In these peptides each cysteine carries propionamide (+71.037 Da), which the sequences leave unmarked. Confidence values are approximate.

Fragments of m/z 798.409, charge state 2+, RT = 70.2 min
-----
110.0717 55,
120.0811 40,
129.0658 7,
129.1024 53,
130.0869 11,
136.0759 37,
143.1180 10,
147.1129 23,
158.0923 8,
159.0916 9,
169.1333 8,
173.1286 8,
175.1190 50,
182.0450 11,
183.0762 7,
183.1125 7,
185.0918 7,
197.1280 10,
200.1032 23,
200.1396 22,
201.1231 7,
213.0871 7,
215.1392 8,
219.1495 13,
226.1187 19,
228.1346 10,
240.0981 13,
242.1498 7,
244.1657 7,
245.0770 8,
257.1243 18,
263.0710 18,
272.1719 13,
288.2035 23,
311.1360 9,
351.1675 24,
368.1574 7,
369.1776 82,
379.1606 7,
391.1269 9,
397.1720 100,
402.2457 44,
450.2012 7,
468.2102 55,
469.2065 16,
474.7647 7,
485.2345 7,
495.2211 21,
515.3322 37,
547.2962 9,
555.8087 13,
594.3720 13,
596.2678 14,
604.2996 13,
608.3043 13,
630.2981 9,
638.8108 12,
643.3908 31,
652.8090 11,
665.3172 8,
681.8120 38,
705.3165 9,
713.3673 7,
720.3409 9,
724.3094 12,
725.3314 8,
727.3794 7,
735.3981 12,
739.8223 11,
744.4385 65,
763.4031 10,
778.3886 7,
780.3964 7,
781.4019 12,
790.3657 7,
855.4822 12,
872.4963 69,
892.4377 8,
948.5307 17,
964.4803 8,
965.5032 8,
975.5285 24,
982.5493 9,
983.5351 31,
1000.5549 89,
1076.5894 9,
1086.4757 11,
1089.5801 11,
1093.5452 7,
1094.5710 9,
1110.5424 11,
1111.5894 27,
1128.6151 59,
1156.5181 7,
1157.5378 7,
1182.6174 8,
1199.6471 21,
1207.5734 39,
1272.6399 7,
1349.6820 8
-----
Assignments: 158.0923 is y1-NH3, 175.1190 is y1, 200.1032 is internal AQ, 200.1396 is internal LN-CO, 228.1346 is internal LN, 242.1498 is internal QL, 257.1243 is internal QQ, 288.2035 is y2, 369.1776 is a4, 379.1606 is b4-H2O, 397.1720 is b4, 402.2457 is y3, 450.2012 is b5-H2O, 468.2102 is b5, 515.3322 is y4, 555.8087 is y9-H2O^2, 596.2678 is b6, 643.3908 is y5, 744.4385 is y6, 872.4963 is y7, 982.5493 is y8-H2O, 983.5351 is y8-NH3, 1000.5549 is y8, 1111.5894 is y9-NH3, 1128.6151 is y9, 1182.6174 is y10-NH3, 1199.6471 is y10
First choice: (pyro)-EDGLAQQQTQLNLR [medium]
Measured neutral mass: 1594.803 Da

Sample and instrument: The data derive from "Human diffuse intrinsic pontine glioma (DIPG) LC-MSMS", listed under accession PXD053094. The sample under study is from Homo sapiens. Sample conditions: material: anti-Flag immunoprecipitate from whole-cell lysate; extract: Flag affinity pull-down, SDS-PAGE gel bands. The peptides result from digestion with trypsin. Fragmentation was carried out by HCD, with Q Exactive HF as the instrument.